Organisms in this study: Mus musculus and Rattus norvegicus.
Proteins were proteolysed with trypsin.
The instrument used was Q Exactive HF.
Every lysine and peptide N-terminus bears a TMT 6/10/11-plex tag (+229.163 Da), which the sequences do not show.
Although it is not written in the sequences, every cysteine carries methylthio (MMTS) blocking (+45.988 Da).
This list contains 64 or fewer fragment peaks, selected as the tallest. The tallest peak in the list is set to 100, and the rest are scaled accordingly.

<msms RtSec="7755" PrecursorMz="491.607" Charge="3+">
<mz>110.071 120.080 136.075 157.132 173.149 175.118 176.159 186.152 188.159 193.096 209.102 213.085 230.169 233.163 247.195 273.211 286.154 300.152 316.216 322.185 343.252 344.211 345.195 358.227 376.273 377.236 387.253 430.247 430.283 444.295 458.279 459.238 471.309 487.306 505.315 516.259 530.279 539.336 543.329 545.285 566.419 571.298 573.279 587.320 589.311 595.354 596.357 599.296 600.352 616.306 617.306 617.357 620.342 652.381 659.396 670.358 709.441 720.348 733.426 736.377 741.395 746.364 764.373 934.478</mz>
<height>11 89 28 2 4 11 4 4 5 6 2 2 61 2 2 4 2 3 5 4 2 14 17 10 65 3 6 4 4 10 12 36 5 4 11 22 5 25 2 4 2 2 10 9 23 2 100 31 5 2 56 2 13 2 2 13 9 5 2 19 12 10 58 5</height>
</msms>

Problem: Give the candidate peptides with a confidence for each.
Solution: NDGTFIGYK - 0.99

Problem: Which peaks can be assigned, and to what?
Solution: 120.080 = F immonium; 136.075 = Y immonium; 230.169 = whole tag; 316.216 = a1; 344.211 = b1; 376.273 = y1; 459.238 = b2; 516.259 = b3; 539.336 = y2; 589.311 = a4; 596.357 = y3; 599.296 = b4-H2O; 617.306 = b4; 709.441 = y4; 736.377 = a5; 746.364 = b5-H2O; 764.373 = b5; 934.478 = b7

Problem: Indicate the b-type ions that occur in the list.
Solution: b1, b2, b3, b4, b5 and b7.